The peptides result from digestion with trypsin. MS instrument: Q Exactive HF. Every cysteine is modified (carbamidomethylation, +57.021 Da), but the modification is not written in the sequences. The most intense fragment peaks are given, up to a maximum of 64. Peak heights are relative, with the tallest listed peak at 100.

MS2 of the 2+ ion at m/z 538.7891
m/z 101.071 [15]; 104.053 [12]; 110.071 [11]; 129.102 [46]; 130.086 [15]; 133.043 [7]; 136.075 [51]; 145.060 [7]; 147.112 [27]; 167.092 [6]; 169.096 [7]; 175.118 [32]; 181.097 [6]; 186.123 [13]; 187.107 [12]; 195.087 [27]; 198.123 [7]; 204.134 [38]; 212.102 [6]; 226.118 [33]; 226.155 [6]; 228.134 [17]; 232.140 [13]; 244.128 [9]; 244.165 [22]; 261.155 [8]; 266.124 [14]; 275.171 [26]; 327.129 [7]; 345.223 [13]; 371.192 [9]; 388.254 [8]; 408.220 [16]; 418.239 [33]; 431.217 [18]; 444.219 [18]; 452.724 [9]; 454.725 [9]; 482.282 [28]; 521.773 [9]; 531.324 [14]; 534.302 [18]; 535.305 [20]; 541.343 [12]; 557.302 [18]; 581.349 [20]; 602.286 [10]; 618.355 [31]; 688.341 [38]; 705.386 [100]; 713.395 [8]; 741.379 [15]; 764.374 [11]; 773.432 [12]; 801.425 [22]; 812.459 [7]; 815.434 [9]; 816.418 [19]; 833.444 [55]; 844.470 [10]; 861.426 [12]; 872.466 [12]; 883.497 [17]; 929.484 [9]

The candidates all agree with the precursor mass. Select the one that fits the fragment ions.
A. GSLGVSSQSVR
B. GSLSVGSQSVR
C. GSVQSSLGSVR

Best fit: C

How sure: firm, 99%
Peaks accounted for: 175.118 y1+; 418.239 y4+; 531.324 y5+; 618.355 y6+; 705.386 y7+; 833.444 y8+; 145.060 b2+; 244.128 b3+; 815.434 y8-H2O+; 816.418 y8-NH3+; 408.220 y8-H2O++; 226.118 b3-H2O+; 101.071 Imm-Q